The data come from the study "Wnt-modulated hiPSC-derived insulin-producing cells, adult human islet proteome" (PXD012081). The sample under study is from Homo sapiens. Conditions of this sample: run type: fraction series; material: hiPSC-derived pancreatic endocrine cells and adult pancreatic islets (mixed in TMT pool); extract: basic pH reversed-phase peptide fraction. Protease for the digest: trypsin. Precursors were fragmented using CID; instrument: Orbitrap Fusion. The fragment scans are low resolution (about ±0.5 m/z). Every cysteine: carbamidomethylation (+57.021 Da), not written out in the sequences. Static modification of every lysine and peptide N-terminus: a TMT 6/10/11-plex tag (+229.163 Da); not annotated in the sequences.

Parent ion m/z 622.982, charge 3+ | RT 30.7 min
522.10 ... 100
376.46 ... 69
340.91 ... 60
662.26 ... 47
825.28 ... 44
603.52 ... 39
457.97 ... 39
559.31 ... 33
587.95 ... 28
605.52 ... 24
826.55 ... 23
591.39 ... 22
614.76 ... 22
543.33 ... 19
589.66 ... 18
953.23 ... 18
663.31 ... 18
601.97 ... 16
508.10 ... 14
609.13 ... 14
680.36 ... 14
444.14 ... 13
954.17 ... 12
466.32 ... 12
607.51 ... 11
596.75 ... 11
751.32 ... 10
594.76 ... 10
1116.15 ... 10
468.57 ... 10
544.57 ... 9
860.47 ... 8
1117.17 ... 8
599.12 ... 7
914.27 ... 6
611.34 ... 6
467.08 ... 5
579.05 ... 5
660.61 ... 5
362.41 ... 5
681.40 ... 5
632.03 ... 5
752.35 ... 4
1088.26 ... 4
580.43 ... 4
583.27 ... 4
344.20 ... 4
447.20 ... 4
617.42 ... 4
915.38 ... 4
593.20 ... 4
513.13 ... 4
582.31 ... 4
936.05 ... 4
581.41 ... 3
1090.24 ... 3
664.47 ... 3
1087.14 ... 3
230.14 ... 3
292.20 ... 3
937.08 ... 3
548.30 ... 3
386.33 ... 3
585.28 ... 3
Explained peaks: 447.20: y4 | 548.30: y5 +T | 662.26: y7 +GG | 825.28: y8 +Y | 953.23: y9 +Q | 543.33: b3 +AIE | 680.36: b4 +H | 340.91: b4++ | 751.32: b5 +A | 457.97: b6++ +Y | 522.10: b7++ +Q | 603.52: b8++ +Y | 632.03: b9++ +G | 660.61: b10++ +G | 386.33: a2 | 376.46: b5++ or y3 | 663.31: y7 13C | 681.40: b4 13C | 752.35: b5 13C | 954.17: y9 13C
Top candidate: AIEHAYQYGGTANSR
ID confidence: almost certain, 99%
Modified residues: only the fixed ones
Calculated mass: 1865.9223 Da
Explained intensity: 55%
Backbone bonds with an ion: 9 of 14
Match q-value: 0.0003
Stretches of unproven order: A1-E3, A12-R15